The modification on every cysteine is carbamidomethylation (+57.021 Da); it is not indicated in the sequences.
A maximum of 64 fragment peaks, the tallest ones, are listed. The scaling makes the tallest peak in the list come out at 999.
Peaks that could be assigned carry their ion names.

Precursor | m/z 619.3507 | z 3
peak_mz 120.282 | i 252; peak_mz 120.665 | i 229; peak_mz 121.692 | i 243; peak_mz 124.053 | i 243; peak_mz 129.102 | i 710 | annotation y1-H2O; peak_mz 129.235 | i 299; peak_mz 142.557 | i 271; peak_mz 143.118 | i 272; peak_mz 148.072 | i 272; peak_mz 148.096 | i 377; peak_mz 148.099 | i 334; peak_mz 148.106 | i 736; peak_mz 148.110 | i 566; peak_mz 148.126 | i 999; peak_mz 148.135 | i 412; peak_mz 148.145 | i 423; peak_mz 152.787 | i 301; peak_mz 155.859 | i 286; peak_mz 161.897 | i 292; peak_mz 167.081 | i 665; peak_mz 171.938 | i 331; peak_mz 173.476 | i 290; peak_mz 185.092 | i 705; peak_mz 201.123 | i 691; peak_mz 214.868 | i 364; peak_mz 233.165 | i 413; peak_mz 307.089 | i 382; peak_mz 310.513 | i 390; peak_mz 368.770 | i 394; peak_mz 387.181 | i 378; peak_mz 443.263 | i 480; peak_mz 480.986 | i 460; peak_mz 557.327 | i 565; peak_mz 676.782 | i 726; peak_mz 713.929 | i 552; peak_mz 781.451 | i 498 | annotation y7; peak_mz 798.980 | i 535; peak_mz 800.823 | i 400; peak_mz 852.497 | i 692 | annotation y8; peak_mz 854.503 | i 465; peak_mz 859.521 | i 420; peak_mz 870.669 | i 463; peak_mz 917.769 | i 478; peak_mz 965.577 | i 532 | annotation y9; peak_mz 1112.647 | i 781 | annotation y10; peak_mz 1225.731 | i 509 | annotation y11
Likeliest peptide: EMGLSLIFIAHDLAVVK
Reliability: 90%
Mods: none; Elemental formula: C86H142N20O23S; Calculated mass: 1855.0277 Da; Error: +1.4 ppm; Matched intensity: 18%; Cleavages seen: 5 of 16; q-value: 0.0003; From protein: Oligopeptide transport ATP-binding protein OppF (oppF, P77737); Location: 213-229; Neutral mass: 1855.030 Da

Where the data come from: This one is from Escherichia coli. Experimental condition: material: Fanconi anaemia monoubiquitin ligase complex; extract: SCX fractionation; fraction: SCX 25 to 28. Cleavage enzyme: trypsin. What were the spectra measured on? Q Exactive.